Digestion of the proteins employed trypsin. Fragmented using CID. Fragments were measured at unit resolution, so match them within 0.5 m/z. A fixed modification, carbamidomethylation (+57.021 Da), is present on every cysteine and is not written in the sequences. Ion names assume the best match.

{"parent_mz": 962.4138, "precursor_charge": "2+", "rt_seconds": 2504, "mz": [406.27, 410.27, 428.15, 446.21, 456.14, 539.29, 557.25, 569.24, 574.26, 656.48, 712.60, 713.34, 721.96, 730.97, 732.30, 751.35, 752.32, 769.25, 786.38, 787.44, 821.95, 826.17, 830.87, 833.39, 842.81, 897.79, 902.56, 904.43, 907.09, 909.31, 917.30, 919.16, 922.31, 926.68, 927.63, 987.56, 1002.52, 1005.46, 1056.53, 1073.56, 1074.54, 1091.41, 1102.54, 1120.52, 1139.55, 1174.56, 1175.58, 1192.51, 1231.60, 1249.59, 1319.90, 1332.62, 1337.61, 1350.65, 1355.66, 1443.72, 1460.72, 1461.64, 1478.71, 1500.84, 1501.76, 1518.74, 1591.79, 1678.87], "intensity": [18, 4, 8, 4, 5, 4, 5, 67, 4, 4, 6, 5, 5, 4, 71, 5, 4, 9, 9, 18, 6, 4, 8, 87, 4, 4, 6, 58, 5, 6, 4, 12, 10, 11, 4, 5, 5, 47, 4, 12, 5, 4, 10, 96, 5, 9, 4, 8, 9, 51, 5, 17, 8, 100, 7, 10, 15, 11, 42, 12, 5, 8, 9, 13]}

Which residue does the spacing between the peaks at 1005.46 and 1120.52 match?
The peaks are 115.06 apart, matching aspartate (D) with residue mass 115.03.

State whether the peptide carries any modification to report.
No, none to report.

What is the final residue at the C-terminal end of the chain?
R, that is, arginine.

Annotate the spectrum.
  1350.65 y11+
  1120.52 y9+
  833.39 y6+
  732.30 y5+
  569.24 y4+
  904.43 y7+
  1249.59 y10+
  1005.46 y8+
  1478.71 y12+
  406.27 y3+
  787.44 b7-NH3+ or y13-H2O++
  1332.62 y11-H2O+
  1460.72 y12-H2O+
  1678.87 y14+
  1073.56 b10-H2O+
  1102.54 y9-H2O+
  1591.79 y13+
  786.38 b7-H2O+
  1174.56 b11-H2O+
  1231.60 y10-H2O+
  1337.61 b12-H2O+
  1192.51 b11+
  428.15 b4-H2O+
  1518.74 b13+
  1355.66 b12+
  902.56 b8-NH3+
  557.25 b5-NH3+
  1002.52 b9-H2O+
  987.56 y8-H2O+
  574.26 b5+
  1091.41 b10+
  730.97 y12-H2O++
  446.21 b4+

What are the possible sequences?
MNSLQTEDTATYYCAR 99%

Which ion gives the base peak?
What appears at m/z 1350.65 is y11+, namely the last 11 residues (TEDTATYYCAR), charge 1+.

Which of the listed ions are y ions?
y3, y4, y5, y6, y7, y8, y9, y10, y11, y12, y13 and y14.

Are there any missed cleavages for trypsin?
No, none.